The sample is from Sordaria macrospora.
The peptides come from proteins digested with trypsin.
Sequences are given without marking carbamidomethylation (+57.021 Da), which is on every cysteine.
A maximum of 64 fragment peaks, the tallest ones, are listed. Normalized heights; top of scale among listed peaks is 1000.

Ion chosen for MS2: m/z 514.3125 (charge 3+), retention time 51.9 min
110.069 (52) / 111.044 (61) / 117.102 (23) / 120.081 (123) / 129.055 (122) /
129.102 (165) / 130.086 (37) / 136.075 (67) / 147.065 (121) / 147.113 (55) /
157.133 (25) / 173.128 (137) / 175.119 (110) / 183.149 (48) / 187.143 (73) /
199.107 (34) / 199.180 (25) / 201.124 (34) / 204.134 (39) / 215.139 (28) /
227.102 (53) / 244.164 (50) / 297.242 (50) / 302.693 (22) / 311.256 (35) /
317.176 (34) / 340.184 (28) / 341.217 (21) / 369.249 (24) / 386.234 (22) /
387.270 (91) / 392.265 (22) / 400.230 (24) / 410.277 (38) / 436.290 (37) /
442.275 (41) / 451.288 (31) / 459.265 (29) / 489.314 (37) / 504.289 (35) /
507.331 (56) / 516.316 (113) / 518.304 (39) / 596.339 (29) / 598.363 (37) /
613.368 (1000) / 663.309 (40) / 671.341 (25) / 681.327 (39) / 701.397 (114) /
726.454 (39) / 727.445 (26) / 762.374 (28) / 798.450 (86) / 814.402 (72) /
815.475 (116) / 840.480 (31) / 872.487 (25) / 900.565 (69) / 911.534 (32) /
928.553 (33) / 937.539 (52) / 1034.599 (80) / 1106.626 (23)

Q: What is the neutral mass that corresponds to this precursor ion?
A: It is 1539.916 Da, since (m/z − 1.00728) × 3 gives that value.

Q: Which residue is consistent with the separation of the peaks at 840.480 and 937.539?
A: For a gap of 97.059, the match is proline (P), with residue mass 97.053.

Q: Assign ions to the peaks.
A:
ion	m/z
y(1)	175.119
y(3)	387.270
y(4)	516.316
y(5)	613.368
y(6)	726.454
y(7)	840.480
y(8)	937.539
y(9)	1034.599
b(4)	436.290
b(5)	507.331
b(6)^2	302.693
b(8)	815.475
b(9)	928.553
y(5)-NH3	596.339
b(5)-H2O	489.314
b(8)-NH3	798.450
b(9)-NH3	911.534
a(9)	900.565
internal-PE-CO	199.107
internal-PE	227.102
internal-LPE	340.184
internal-PIKA	410.277

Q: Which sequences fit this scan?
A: PPIKAPPNLPELVR
Confidence in the match: very high, 99%

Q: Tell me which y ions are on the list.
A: y1, y3, y4, y5, y6, y7, y8 and y9.

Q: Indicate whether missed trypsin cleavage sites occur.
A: Yes, 1; the enzyme did not cut after K4.

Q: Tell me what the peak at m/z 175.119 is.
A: m/z 175.119 is labelled y(1), which refers to the last residue (R), charge 1+.